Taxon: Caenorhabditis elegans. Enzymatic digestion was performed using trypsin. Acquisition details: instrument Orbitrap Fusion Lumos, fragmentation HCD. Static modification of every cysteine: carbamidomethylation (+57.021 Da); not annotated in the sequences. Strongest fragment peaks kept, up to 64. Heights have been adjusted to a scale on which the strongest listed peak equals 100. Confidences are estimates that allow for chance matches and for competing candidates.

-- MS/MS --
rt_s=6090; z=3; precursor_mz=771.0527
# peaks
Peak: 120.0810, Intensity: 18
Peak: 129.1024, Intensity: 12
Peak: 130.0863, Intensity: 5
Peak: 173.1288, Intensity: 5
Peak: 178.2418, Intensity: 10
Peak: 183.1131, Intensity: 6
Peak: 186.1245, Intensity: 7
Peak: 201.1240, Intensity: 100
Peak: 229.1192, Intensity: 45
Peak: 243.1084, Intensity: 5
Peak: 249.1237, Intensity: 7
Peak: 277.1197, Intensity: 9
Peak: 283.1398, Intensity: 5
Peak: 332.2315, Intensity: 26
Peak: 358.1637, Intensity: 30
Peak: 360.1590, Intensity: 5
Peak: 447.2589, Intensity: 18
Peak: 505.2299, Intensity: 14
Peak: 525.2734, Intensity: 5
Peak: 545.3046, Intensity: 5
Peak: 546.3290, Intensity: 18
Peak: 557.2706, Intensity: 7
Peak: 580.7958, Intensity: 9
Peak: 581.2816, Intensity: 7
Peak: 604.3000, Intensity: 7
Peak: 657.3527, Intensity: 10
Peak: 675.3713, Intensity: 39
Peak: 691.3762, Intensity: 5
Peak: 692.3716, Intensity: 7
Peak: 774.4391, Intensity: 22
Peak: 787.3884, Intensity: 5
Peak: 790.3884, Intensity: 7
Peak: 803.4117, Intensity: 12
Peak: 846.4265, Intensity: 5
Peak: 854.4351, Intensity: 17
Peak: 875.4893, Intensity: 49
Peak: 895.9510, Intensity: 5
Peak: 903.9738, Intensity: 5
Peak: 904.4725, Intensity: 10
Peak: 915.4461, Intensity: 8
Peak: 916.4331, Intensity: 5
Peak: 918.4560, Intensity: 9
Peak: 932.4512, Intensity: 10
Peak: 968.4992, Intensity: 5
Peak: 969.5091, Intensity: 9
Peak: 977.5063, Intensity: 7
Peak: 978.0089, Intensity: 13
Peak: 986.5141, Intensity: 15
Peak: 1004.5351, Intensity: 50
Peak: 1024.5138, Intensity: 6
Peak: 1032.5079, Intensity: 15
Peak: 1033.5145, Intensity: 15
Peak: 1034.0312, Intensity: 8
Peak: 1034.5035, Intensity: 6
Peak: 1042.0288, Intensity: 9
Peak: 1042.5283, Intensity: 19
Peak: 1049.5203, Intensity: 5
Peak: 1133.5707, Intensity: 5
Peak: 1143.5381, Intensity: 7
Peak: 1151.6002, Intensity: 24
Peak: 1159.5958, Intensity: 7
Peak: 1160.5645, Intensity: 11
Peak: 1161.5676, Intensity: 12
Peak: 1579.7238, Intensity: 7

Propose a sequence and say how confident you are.
  DLEFVKGENQFETVEVDGKK (prob. 99%)

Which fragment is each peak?
- imm(F), 120.0810
- y1-18, 129.1024
- y1-17, 130.0863
- internal KG, 186.1245
- a2, 201.1240
- b2, 229.1192
- internal NQ, 243.1084
- internal EF-28, 249.1237
- internal EF, 277.1197
- y3, 332.2315
- b3, 358.1637
- y4, 447.2589
- b4, 505.2299
- y5, 546.3290
- b5, 604.3000
- y6, 675.3713
- y7, 774.4391
- y14^2, 790.3884
- y15^2, 854.4351
- y8, 875.4893
- y16^2, 903.9738
- y16^2 M+1, 904.4725
- b8, 918.4560
- y17-18^2, 968.4992
- y17^2, 977.5063
- y17^2 M+1, 978.0089
- y9-18, 986.5141
- y9, 1004.5351
- b9, 1032.5079
- y18-17^2, 1033.5145
- y18^2, 1042.0288
- y18^2 M+1, 1042.5283
- b10-17, 1143.5381
- y10, 1151.6002
- b10, 1160.5645
- b10 M+1, 1161.5676

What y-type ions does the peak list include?
y3, y4, y5, y6, y7, y8, y9, y10, y14, y15, y16, y17 and y18.